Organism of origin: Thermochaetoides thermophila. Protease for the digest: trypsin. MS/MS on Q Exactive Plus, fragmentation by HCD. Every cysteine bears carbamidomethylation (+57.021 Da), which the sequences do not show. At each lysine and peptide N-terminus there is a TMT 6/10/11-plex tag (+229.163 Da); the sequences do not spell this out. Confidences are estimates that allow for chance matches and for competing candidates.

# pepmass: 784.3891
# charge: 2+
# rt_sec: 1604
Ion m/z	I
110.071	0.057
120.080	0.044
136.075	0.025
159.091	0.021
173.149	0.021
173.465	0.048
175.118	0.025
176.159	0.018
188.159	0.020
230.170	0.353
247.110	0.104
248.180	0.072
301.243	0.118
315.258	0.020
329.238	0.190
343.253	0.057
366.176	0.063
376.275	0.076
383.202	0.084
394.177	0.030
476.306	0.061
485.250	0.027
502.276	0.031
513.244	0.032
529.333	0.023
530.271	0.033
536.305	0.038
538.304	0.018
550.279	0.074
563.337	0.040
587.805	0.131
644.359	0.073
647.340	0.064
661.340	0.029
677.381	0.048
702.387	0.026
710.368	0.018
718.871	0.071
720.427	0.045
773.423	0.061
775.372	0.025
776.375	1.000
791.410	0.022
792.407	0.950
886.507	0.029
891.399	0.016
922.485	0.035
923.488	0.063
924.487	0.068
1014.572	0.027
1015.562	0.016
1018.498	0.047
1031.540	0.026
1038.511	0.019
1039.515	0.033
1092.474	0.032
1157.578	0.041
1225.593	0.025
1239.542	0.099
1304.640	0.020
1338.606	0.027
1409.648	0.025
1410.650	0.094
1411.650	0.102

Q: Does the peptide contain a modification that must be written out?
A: No, none to report.

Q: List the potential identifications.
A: VFSNDPERFPM
Match confidence: 99%

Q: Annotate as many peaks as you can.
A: immonium F at 120.080; intact tag at 230.170; y2+ at 247.110; a1+ at 301.243; b1+ at 329.238; internal-PER at 383.202; y3+ at 394.177; b2+ at 476.306; internal-PERF at 530.271; y4+ at 550.279; b3+ at 563.337; b8++ at 587.805; b9++ at 661.340; b4+ at 677.381; y6+ at 776.375; b5+ at 792.407; y7+ at 891.399; b7+ at 1018.498; y9+ at 1092.474; b8-NH3+ at 1157.578; y10+ at 1239.542; b9-NH3+ at 1304.640

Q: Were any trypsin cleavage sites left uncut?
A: Yes, 1: after R8.

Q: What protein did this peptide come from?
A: Probable alpha/beta-glucosidase agdC (CTHT_0050770, G0SD45, Chaetomium thermophilum), residues 330 to 340.

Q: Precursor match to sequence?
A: Calculated m/z: 784.3925; error: -4.3 ppm.

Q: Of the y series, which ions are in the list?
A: y2, y3, y4, y6, y7, y9 and y10.